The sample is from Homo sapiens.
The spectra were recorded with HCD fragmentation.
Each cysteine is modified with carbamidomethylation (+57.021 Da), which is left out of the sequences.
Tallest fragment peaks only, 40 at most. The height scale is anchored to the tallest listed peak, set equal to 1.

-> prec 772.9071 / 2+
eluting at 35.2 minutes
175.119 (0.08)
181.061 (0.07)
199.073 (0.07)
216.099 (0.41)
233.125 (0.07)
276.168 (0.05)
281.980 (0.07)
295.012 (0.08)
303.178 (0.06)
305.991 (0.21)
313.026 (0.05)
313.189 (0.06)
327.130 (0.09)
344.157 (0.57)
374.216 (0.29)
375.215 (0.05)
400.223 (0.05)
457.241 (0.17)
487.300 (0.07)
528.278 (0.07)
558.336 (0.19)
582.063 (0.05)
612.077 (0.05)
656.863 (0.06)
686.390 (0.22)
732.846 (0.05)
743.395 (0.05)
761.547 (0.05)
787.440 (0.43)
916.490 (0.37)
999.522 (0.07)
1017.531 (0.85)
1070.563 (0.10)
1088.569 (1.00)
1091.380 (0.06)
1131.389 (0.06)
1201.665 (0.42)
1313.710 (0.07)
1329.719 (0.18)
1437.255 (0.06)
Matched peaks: y(10) 1088.57; y(9) 1017.53; b(3) 344.16; y(7) 787.44; y(11) 1201.67; b(2) 216.10; y(8) 916.49; y(3) 374.22; y(6) 686.39; y(5) 558.34; y(12) 1329.72; b(4) 457.24; y(10)-H2O 1070.56; b(3)-NH3 327.13; y(1) 175.12; b(5) 528.28; y(4) 487.30; b(2)-NH3 199.07; y(9)-H2O 999.52; y(2) 303.18; int QLA 313.19
Best match: SQQLATETQALAQR
How sure: 0.99
Mods: none; Calculated mass: 1543.7954 Da; Error: +2.7 ppm; Matched intensity: 82%; Cleavages seen: 12 of 13; Species: Homo sapiens